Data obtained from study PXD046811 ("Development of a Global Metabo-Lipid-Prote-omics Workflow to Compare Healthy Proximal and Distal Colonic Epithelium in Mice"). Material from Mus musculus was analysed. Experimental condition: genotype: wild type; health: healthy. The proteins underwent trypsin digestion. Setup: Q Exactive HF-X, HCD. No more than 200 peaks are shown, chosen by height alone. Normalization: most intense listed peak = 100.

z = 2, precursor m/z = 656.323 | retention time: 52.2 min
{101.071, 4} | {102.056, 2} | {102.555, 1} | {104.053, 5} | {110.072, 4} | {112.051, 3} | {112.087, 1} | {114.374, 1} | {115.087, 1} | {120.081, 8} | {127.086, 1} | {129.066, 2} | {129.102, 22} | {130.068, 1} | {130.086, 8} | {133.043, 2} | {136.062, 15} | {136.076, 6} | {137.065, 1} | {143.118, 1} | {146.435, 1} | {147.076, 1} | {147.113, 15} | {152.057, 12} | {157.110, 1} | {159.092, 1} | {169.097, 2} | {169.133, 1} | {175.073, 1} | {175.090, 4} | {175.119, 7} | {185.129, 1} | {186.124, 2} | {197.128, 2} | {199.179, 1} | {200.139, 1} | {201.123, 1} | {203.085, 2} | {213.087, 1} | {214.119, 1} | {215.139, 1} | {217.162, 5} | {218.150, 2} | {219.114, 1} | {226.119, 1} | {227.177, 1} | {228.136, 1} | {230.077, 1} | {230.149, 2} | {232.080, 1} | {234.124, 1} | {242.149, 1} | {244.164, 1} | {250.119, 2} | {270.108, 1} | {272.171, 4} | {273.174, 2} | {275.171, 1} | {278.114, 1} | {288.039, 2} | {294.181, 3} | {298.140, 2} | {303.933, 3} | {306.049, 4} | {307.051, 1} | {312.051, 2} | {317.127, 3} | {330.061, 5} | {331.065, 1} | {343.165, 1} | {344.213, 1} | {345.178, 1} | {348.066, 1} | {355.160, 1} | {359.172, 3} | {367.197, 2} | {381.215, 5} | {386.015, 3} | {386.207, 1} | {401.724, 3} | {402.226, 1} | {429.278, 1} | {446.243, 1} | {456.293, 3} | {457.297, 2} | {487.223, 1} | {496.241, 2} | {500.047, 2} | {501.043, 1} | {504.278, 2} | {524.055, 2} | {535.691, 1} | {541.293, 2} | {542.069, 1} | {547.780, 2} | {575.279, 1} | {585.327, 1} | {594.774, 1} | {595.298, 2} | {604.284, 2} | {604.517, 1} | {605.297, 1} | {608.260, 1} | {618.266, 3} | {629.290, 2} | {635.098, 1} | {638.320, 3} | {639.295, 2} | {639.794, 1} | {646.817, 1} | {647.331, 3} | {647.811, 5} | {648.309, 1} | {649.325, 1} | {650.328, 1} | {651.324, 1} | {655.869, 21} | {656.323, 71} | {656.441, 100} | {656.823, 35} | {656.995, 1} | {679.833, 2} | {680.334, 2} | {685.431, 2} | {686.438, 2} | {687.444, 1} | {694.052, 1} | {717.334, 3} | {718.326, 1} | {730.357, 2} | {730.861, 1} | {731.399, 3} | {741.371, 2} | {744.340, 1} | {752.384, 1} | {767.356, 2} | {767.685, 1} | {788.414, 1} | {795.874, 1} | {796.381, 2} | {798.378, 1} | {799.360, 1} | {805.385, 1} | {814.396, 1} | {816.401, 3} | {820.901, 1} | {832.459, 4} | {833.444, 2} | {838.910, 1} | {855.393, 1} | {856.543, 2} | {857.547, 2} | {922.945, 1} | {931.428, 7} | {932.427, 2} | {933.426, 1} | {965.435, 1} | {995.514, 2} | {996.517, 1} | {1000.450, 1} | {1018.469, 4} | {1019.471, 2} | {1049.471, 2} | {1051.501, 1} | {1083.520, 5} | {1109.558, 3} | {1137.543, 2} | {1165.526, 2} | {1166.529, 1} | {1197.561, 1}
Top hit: RDSQMVVDSFK
ID confidence: almost certain
Formula: C55H90N16O19S; Matched intensity: 36%; Bond coverage: 8 of 10; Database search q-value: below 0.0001; Source protein: Formin-binding protein 1-like (Fnbp1l, Q8K012); Protein positions: 262-272; Species: Mus musculus; Observed mass: 1310.631 Da
Fragment assignments:
- 656.323: precursor++
- 656.823: precursor++ isotope
- 129.102: y1-H2O
- 147.113: y1
- 130.086: y1-NH3
- 120.081: imm F
- 931.428: b8
- 381.215: y3
- 647.811: precursor-NH3++
- 104.053: imm M
- 1018.469: b9
- 101.071: imm Q
- 816.401: b7
- 294.181: y2
- 717.334: b6
- 359.172: b3
- 618.266: b5
- 1165.526: b10
- 496.241: y4
- 932.427: b8 isotope
- 1019.471: b9 isotope
- 648.309: precursor-NH3++ isotope
- 1166.529: b10 isotope
- 112.087: imm R-NH3
- 933.426: b8 2nd isotope
- 1000.450: b9-H2O
- 487.223: b4